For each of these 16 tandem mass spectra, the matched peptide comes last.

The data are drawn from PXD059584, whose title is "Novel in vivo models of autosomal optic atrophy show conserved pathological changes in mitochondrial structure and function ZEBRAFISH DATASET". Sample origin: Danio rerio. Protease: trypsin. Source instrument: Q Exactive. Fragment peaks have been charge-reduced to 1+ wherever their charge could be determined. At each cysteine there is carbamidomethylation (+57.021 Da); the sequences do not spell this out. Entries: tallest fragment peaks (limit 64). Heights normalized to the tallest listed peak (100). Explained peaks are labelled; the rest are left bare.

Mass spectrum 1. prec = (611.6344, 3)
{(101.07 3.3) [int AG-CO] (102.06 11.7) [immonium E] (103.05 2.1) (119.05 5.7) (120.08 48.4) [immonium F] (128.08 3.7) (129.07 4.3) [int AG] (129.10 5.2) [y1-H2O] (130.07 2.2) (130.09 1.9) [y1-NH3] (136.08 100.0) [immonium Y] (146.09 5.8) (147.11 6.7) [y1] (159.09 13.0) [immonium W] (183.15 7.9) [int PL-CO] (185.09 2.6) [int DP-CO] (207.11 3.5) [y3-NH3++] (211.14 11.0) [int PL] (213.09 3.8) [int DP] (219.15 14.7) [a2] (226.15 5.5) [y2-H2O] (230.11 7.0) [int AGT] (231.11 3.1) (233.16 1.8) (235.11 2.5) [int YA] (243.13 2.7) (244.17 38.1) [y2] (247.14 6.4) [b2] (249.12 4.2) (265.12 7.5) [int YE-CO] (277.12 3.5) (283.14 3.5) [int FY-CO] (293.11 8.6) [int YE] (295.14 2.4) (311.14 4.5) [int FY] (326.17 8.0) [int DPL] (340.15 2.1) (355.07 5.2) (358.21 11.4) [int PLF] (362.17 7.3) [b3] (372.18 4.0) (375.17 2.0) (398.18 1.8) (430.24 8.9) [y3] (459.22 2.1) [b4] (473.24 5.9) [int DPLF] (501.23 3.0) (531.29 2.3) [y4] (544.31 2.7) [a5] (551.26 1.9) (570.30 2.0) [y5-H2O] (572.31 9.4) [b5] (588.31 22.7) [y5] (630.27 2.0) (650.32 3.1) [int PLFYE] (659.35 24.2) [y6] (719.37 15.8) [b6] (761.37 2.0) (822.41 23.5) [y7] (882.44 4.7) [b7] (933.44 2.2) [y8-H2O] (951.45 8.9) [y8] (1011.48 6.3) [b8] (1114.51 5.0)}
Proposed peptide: FVDPLFYEYAGTWPK, confident
Modified residues: none | Molecular formula: C92H121N17O23 | Monoisotopic mass: 1831.8821 Da | Intensity explained: 88% | Protein: Vitellogenin 2 (vtg2, Q1MTC4) | Taxon: Danio rerio | Precursor neutral mass: 1831.881 Da | Residues the ladder does not order: F1-V2

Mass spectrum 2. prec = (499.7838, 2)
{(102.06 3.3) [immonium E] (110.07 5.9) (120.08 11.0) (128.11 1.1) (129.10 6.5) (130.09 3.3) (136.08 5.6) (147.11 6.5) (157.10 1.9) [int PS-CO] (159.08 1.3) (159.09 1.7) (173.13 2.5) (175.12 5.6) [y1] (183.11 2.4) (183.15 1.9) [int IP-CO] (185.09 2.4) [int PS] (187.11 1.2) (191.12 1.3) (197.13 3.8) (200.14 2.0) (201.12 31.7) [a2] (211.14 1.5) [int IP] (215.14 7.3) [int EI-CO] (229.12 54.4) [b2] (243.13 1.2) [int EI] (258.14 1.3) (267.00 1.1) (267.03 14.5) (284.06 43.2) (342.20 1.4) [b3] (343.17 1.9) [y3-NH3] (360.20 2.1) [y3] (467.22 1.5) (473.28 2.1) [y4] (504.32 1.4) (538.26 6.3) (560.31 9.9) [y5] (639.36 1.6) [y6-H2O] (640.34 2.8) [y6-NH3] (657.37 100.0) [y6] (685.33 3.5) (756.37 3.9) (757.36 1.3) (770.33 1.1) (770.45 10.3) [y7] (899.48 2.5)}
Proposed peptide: VEIPSINAR, confident
Modified residues: none | Molecular formula: C43H75N13O14 | Monoisotopic mass: 997.5556 Da | Intensity explained: 64% | Protein: Apolipoprotein B-100 (apoba, A0A8N7T7N7) | Taxon: Danio rerio | Precursor neutral mass: 997.553 Da | Residues the ladder does not order: V1-E2, N7-A8

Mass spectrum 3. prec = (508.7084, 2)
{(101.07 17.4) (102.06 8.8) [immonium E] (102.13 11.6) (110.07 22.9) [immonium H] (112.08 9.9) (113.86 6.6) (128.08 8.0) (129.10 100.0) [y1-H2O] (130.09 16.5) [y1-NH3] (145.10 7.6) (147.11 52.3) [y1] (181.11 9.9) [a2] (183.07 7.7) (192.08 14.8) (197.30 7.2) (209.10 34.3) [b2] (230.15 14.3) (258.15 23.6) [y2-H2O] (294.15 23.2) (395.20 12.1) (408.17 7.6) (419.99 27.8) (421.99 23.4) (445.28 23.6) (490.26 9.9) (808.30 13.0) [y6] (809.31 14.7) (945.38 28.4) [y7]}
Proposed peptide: AHCNEEEK, fairly confident
Modified residues: only the fixed ones | Molecular formula: C39H61N13O17S | Monoisotopic mass: 1015.4029 Da | Intensity explained: 56% | Protein: Cofilin-1 (cfl1, Q6TH32) | Taxon: Danio rerio | Precursor neutral mass: 1015.402 Da | Residues the ladder does not order: C3-E7

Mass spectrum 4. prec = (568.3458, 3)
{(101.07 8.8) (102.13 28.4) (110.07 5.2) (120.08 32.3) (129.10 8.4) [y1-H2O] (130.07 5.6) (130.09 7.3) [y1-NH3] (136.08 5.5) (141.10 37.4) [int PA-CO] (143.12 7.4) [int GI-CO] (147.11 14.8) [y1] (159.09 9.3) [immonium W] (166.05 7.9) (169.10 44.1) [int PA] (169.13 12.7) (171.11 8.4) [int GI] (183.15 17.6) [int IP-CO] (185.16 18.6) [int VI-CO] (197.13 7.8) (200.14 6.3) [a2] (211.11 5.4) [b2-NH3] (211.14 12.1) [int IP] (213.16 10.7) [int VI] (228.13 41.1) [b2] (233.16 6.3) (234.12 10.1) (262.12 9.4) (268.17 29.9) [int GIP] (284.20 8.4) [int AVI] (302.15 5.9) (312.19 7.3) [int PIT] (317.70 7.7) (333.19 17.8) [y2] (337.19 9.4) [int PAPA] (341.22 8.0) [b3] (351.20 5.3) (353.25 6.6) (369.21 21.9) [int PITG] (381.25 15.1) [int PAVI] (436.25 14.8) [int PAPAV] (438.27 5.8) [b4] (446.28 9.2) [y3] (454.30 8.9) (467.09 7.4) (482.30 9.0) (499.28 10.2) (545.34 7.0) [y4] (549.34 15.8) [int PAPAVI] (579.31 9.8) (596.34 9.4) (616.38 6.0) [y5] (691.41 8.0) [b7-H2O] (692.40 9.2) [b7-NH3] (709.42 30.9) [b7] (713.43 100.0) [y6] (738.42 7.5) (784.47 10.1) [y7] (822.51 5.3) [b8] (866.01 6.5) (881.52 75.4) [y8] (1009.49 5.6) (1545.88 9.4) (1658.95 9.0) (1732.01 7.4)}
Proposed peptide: LNIPITGIPAPAVIWK, confident
Modified residues: none | Molecular formula: C83H135N19O19 | Monoisotopic mass: 1702.0182 Da | Intensity explained: 71% | Protein: Titin isoform X1 (ttn.2, A0AC58GHF7) | Taxon: Danio rerio | Precursor neutral mass: 1702.016 Da | Residues the ladder does not order: L1-N2, I5-G7

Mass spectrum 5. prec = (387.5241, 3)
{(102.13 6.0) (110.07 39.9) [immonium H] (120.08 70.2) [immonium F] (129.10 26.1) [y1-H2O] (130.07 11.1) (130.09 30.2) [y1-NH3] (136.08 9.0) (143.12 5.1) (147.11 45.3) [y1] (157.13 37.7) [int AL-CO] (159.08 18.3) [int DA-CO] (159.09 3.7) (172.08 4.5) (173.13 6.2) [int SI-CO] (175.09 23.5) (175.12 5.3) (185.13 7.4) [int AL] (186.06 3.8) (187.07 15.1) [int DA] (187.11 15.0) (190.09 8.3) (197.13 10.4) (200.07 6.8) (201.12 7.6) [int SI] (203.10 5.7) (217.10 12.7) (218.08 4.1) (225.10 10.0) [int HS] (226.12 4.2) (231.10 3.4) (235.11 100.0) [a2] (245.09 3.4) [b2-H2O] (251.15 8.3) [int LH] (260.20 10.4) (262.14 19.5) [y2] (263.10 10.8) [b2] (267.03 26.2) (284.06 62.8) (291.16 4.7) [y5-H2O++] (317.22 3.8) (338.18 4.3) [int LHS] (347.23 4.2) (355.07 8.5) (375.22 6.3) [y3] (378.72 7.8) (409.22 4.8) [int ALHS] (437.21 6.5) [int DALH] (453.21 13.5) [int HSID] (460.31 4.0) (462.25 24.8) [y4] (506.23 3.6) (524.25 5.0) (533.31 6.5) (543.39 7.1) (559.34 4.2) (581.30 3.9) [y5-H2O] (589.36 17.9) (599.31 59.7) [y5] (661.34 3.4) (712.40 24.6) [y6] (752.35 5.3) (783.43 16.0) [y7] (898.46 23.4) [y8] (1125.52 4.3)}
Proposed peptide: DFDALHSIDK, confident
Modified residues: none | Molecular formula: C51H77N13O18 | Monoisotopic mass: 1159.5510 Da | Intensity explained: 66% | Protein: Collagen alpha-6(VI) chain (col6a4a, A0AB32TBZ3) | Taxon: Danio rerio | Precursor neutral mass: 1159.550 Da | Residues the ladder does not order: D1-F2

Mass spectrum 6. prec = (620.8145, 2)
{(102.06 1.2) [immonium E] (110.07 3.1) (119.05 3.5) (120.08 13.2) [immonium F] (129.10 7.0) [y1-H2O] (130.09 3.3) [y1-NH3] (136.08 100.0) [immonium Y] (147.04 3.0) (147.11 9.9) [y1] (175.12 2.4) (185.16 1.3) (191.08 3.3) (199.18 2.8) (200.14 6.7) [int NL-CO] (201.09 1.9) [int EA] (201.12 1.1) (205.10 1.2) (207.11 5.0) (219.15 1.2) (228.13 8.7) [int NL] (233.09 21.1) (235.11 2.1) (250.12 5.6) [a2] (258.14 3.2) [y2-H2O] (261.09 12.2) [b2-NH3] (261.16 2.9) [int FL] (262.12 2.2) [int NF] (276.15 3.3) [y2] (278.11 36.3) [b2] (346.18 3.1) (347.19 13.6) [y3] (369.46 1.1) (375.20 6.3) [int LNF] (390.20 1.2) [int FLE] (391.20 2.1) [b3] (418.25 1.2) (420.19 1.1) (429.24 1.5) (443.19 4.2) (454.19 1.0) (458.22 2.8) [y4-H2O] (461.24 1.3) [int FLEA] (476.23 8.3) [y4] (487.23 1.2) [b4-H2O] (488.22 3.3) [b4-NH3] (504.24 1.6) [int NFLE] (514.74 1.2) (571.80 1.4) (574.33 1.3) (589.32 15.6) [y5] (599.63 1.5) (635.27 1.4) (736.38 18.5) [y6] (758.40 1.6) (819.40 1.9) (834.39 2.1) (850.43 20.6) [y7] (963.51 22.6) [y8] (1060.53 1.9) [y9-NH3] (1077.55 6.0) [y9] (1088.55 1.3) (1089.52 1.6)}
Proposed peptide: YNLNFLEAEK, confident
Modified residues: none | Molecular formula: C57H85N13O18 | Monoisotopic mass: 1239.6136 Da | Intensity explained: 81% | Protein: Hyaluronan and proteoglycan link protein 1 (hapln1b, E7FBW8) | Taxon: Danio rerio | Precursor neutral mass: 1239.614 Da | Residues the ladder does not order: none

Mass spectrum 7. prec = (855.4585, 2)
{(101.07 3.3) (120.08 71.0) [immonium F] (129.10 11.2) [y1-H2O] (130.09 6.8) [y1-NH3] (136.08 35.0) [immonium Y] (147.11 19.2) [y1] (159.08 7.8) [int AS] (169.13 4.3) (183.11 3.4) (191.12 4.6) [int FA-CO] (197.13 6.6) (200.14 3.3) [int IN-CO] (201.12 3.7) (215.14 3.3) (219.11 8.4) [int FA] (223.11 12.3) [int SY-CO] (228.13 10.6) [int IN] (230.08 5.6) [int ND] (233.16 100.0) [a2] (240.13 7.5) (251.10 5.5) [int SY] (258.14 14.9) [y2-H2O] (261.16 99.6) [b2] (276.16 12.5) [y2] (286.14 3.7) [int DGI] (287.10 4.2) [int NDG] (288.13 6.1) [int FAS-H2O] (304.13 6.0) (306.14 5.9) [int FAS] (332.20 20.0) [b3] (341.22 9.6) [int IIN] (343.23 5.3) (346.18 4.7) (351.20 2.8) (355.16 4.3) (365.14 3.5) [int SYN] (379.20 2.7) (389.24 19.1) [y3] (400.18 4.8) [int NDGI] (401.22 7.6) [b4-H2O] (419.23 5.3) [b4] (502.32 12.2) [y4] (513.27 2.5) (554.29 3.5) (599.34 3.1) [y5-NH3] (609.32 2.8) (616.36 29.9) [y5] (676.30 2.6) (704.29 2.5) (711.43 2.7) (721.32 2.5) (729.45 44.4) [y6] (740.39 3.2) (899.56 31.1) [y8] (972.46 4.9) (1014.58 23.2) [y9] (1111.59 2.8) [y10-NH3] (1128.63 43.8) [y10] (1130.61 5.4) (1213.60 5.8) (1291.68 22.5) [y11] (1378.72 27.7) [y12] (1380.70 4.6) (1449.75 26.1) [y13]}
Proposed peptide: LFASYNDGIINLLEK, confident
Modified residues: none | Molecular formula: C79H124N18O24 | Monoisotopic mass: 1708.9036 Da | Intensity explained: 89% | Precursor neutral mass: 1708.902 Da | Residues the ladder does not order: L1-F2, G8-I9

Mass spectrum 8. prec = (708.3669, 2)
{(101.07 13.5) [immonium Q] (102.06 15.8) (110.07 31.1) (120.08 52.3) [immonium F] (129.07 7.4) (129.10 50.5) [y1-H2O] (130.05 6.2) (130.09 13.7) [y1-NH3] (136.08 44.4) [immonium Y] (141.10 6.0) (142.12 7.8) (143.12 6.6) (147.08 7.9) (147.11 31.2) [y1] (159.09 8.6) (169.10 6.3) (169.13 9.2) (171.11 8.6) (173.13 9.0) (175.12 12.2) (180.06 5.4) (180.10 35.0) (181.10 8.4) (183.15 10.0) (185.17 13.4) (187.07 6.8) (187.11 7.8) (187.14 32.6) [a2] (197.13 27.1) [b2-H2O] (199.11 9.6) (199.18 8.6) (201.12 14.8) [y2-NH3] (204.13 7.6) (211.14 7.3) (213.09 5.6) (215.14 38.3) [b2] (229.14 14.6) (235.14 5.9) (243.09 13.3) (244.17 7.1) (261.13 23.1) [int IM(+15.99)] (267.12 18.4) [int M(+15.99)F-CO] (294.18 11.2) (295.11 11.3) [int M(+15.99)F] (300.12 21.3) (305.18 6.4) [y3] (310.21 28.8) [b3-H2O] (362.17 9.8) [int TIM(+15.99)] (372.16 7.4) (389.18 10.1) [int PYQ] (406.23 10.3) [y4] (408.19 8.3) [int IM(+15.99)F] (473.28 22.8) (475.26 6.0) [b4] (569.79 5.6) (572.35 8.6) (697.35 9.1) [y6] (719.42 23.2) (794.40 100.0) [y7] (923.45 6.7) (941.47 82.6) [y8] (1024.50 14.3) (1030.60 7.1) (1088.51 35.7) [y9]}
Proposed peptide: LTIM(+15.99)FPYQTSAK, confident
Modified residues: oxidation on M4 | Molecular formula: C65H102N14O19S | Monoisotopic mass: 1414.7166 Da | Intensity explained: 61% | Protein: Integrin alpha-1 isoform X1 (itga1, A0A8M9QKV2) | Taxon: Danio rerio | Precursor neutral mass: 1414.719 Da | Residues the ladder does not order: L1-T2, Y7-Q8, S10-A11

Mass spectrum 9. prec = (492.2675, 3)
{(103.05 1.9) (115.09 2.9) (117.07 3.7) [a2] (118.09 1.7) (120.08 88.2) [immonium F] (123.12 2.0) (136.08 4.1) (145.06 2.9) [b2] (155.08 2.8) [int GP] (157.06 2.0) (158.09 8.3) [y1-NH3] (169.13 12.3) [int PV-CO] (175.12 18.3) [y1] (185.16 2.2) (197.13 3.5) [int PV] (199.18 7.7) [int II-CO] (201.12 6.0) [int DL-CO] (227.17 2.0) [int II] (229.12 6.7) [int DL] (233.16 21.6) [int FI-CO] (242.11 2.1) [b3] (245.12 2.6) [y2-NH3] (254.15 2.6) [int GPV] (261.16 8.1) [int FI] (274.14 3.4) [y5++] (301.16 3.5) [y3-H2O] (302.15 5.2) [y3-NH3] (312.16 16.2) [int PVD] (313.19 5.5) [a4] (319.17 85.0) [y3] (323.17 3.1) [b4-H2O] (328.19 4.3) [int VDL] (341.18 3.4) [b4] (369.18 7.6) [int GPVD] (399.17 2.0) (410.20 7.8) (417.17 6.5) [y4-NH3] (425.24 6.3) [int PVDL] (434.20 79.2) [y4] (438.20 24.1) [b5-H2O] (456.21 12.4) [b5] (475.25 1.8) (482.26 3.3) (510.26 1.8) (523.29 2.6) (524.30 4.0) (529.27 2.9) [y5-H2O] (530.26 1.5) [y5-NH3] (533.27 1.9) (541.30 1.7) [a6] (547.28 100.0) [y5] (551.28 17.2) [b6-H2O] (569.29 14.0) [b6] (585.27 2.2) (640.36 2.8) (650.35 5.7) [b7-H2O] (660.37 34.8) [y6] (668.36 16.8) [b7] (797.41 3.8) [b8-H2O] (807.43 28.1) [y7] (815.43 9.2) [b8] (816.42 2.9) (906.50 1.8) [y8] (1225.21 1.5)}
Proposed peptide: SGPVDLVFIIDGSR, confident
Modified residues: none | Molecular formula: C66H107N17O21 | Monoisotopic mass: 1473.7827 Da | Intensity explained: 93% | Protein: Matrilin-4 isoform X1 (matn4, A0AC58JRA4) | Taxon: Danio rerio | Precursor neutral mass: 1473.781 Da | Residues the ladder does not order: S1-G2, G12-S13

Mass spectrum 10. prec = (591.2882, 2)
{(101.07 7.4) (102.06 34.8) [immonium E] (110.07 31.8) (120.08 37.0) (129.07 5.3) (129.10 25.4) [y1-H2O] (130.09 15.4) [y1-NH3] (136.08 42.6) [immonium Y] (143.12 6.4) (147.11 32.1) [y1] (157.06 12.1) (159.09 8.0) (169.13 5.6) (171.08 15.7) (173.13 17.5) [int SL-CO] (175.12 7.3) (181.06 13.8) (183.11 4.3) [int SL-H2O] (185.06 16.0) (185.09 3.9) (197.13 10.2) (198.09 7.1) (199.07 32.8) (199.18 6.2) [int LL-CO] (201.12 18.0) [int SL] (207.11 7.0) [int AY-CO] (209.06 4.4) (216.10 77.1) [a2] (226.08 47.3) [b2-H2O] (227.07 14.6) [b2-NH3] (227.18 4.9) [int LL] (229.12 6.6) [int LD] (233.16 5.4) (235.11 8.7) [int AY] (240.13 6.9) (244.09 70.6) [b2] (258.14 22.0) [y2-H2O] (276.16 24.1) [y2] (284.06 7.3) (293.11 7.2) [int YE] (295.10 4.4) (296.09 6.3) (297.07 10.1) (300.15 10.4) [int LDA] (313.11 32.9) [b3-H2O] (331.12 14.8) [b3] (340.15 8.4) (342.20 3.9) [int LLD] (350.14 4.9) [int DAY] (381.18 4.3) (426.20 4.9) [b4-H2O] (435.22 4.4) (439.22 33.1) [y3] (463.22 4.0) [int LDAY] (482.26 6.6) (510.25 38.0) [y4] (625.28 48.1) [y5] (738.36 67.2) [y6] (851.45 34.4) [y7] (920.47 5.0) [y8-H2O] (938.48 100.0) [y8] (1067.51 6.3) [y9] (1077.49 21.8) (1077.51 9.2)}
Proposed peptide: NESLLDAYEK, confident
Modified residues: none | Molecular formula: C51H80N12O20 | Monoisotopic mass: 1180.5612 Da | Intensity explained: 74% | Protein: Collapsin response mediator protein 5.1 (dpysl5a, Q52PJ7) | Taxon: Danio rerio | Precursor neutral mass: 1180.562 Da | Residues the ladder does not order: none

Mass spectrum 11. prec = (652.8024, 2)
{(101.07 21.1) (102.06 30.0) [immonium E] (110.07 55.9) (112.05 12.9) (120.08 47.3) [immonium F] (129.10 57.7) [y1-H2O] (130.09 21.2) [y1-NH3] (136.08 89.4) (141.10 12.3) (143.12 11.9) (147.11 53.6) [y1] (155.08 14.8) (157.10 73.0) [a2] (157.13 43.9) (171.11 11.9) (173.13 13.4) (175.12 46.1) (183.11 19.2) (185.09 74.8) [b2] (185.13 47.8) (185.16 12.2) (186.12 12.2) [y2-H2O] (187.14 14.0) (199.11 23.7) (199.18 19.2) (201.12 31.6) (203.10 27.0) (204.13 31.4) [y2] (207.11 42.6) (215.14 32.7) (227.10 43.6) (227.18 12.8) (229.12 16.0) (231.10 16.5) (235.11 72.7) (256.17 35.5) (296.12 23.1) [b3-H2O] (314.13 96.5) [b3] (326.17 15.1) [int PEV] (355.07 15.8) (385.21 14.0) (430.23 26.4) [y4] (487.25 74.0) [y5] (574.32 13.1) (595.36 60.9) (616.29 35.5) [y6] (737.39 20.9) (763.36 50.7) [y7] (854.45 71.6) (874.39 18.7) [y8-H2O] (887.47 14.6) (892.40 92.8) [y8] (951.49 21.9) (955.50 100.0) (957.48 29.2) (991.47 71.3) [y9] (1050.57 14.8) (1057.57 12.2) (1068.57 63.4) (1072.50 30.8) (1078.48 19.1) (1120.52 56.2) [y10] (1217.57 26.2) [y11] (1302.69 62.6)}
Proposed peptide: SPEVEFEGPEGK, confident
Modified residues: none | Molecular formula: C57H85N13O22 | Monoisotopic mass: 1303.5932 Da | Intensity explained: 42% | Protein: AHNAK nucleoprotein (ahnak, F1QZ50) | Taxon: Danio rerio | Precursor neutral mass: 1303.590 Da | Residues the ladder does not order: P9-E10

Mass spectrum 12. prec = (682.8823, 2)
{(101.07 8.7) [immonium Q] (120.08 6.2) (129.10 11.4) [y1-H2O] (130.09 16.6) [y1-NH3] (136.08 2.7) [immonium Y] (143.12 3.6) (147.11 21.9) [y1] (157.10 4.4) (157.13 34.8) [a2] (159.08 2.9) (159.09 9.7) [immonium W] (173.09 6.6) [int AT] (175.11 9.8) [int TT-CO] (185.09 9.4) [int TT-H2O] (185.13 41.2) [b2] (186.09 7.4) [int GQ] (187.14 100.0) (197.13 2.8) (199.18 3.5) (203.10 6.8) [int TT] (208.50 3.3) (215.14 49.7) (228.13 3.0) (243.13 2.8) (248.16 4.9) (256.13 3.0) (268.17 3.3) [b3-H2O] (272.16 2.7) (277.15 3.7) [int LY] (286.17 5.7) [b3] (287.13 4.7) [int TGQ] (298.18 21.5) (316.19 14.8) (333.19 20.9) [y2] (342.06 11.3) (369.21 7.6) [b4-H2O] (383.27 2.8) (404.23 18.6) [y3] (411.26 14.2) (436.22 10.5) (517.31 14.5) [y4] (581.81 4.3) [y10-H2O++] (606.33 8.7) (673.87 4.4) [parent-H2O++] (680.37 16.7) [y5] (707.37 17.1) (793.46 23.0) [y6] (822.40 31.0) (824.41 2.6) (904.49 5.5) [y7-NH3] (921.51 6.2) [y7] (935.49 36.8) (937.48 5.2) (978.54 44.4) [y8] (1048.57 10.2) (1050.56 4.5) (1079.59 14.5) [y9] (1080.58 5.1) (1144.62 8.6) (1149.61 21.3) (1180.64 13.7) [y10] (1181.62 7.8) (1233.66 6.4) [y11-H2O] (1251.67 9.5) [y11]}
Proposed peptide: LATTGQLYLAWK, confident
Modified residues: none | Molecular formula: C65H101N15O17 | Monoisotopic mass: 1363.7500 Da | Intensity explained: 49% | Precursor neutral mass: 1363.750 Da | Residues the ladder does not order: none

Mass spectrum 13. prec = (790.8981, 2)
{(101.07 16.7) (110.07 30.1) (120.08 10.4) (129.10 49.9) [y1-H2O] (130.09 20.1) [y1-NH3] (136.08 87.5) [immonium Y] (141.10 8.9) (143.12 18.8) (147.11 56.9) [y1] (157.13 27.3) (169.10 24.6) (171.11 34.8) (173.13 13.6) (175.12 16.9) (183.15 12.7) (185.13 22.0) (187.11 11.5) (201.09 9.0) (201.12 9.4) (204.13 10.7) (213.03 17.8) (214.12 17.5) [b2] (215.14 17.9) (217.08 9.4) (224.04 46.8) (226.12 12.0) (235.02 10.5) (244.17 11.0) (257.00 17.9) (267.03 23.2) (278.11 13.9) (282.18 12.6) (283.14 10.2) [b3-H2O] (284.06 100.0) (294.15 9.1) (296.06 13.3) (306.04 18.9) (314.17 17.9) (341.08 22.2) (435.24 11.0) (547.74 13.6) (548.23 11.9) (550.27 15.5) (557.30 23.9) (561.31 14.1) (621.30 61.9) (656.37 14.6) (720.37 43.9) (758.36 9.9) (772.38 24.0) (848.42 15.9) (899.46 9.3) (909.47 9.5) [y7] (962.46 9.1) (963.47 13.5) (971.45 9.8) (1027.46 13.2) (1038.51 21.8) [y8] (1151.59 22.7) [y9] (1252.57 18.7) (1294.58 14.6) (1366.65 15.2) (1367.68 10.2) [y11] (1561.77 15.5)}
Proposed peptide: VNSELEEVTRNYK, fairly confident
Modified residues: none | Molecular formula: C67H109N19O25 | Monoisotopic mass: 1579.7842 Da | Intensity explained: 23% | Protein: Lamin-B2 (lmnb2, B3DFN3) | Taxon: Danio rerio | Precursor neutral mass: 1579.782 Da | Residues the ladder does not order: V1-N2, S3-E4, E7-Y12

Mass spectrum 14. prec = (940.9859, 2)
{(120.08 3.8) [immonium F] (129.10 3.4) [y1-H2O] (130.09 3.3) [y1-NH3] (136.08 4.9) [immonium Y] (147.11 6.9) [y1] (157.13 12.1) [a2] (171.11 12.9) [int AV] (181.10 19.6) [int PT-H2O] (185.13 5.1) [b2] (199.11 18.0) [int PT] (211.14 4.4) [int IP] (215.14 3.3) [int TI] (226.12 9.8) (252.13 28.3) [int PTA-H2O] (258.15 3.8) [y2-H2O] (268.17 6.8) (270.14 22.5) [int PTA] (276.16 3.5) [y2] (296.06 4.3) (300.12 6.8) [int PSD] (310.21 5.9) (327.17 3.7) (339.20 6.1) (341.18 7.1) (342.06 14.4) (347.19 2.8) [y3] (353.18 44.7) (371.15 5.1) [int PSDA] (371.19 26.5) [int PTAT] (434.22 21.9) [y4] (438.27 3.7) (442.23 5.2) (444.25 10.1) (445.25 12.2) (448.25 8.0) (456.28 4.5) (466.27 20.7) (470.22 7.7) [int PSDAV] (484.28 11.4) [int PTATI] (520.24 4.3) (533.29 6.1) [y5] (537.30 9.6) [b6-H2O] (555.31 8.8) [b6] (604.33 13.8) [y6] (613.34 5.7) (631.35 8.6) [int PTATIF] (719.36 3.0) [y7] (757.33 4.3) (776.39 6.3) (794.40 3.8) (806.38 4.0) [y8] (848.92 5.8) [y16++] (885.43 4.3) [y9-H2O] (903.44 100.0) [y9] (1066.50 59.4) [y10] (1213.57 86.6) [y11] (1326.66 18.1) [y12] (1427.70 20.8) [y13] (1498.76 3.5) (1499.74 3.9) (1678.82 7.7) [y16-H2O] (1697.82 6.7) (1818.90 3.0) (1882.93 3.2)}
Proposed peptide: AIPTATIFYPSDAVSAEK, confident
Modified residues: none | Molecular formula: C86H133N19O28 | Monoisotopic mass: 1879.9567 Da | Intensity explained: 74% | Protein: Transketolase (tkta, E7F8S4) | Taxon: Danio rerio | Precursor neutral mass: 1879.957 Da | Residues the ladder does not order: A1-I2, P3-A5

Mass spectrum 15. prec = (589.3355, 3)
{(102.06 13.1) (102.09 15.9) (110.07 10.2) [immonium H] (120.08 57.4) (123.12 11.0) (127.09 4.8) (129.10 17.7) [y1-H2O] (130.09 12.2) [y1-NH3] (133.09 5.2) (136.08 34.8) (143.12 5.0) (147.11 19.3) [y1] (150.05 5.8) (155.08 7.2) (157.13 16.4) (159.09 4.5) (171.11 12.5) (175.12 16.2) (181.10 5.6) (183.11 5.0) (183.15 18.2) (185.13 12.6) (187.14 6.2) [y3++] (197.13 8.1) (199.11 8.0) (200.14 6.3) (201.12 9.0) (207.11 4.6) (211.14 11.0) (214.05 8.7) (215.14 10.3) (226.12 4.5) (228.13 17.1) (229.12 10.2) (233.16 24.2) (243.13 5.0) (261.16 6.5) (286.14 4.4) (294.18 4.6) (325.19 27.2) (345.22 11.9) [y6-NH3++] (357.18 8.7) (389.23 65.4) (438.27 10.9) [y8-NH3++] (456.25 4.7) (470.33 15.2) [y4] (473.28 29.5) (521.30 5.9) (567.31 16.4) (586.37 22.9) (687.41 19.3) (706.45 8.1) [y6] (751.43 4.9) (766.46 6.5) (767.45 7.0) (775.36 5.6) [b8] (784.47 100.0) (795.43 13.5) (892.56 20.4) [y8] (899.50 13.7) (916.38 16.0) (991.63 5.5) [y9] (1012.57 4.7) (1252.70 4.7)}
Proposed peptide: TM(+15.99)GLGDLAVSVVHPLLK, fairly confident
Modified residues: oxidation on M2 | Molecular formula: C79H136N20O23S | Monoisotopic mass: 1764.9808 Da | Intensity explained: 16% | Protein: Tuftelin-interacting protein 11 (tfip11, Q6DI35) | Taxon: Danio rerio | Precursor neutral mass: 1764.985 Da | Residues the ladder does not order: T1-A8, S10-V11, V12-H13

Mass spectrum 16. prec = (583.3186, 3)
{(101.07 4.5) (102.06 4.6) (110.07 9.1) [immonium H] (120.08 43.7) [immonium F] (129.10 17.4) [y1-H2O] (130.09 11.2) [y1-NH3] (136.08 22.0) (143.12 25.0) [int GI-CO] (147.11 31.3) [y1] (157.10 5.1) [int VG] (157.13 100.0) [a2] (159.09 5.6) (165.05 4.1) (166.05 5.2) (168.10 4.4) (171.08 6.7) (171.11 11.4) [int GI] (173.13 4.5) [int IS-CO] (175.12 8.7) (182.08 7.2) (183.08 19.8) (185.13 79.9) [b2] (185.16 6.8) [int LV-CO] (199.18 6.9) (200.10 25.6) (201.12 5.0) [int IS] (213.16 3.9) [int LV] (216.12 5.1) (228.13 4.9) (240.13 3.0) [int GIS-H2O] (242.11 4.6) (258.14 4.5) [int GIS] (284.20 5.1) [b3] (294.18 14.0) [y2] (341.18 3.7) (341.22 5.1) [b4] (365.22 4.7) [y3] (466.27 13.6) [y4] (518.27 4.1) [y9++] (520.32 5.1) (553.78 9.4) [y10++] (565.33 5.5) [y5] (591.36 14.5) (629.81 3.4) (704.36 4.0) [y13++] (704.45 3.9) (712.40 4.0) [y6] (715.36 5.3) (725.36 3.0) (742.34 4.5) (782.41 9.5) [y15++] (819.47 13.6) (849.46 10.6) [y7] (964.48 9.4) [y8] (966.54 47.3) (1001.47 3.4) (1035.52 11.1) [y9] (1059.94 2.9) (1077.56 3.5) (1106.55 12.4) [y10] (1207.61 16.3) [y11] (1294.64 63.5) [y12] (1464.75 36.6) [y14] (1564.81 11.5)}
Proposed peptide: ALVGISTAADHFVTAFK, confident
Modified residues: none | Molecular formula: C81H126N20O23 | Monoisotopic mass: 1746.9305 Da | Intensity explained: 69% | Protein: Palmitoyl-protein thioesterase ABHD10, mitochondrial (abhd10b, E7F9Y7) | Taxon: Danio rerio | Precursor neutral mass: 1746.934 Da | Residues the ladder does not order: A1-L2